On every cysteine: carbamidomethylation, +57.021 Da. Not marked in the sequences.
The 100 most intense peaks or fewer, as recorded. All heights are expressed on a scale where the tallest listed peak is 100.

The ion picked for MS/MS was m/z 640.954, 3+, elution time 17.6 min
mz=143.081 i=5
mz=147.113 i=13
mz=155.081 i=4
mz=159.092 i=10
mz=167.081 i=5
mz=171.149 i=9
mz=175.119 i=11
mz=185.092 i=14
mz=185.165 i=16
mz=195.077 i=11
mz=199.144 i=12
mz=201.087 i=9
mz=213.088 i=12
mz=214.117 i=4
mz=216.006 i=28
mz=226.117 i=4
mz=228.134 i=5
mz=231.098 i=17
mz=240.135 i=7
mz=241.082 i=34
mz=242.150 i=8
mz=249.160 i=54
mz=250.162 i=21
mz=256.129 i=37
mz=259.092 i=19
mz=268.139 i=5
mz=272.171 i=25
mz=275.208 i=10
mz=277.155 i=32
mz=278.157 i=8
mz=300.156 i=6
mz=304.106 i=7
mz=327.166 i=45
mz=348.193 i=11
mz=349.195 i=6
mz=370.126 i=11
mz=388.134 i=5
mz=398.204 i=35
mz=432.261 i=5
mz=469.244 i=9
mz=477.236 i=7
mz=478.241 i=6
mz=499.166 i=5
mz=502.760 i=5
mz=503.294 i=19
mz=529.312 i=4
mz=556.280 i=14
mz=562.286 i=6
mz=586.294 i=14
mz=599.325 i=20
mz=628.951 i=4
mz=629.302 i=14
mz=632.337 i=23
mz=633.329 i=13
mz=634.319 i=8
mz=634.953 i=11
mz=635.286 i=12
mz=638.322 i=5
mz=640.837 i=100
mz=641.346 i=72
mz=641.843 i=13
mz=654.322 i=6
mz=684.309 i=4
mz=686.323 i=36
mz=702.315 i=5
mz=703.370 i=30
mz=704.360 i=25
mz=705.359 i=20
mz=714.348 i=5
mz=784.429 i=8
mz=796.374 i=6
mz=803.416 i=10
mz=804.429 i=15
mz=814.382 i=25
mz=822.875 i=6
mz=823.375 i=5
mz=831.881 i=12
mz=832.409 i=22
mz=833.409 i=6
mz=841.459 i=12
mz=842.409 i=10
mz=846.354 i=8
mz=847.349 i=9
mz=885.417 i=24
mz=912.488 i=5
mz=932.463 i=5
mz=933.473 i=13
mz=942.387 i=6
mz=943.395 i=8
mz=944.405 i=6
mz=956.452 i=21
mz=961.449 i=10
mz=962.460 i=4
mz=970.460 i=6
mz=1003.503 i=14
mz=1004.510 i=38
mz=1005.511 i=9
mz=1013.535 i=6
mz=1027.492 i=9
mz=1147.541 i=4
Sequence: EEEEEKWEEAEAREK (confident)
Modifications: none
Calculated mass: 1919.8385 Da
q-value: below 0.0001
Taxon: Bos taurus
Residues the ladder does not order: R13-E14
Peak labels: 147.113 y1, 432.261 y3, 503.294 y4, 632.337 y5, 703.370 y6, 832.409 y7, 961.449 y8, 1147.541 y9, 638.322 y10²⁺, 831.881 y13²⁺, 259.092 b2, 388.134 b3, 822.875 y13-H2O²⁺, 241.082 b2-H2O, 370.126 b3-H2O, 499.166 b4-H2O, 942.387 b7-H2O, 231.098 a2, 634.953 parent-H2O³⁺, 159.092 immonium W, 635.286 parent-H2O³⁺ isotope, 823.375 y13-H2O²⁺ isotope, 833.409 y7 isotope, 962.460 y8 isotope
Probable second peptide in the scan: YLAEVAAGDDKK (2+, m/z 640.33): 275.208 y2, 277.155 b2, 348.193 b3, 477.236 b4, 562.286 y5, 704.360 y7, 932.463 y9, 1003.503 y10

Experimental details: The origin of the sample is Bos taurus. Conditions of this sample: material: anterior pituitary; time: 21 weeks of age. Protease: trypsin. Data were collected with HCD fragmentation on Q Exactive HF.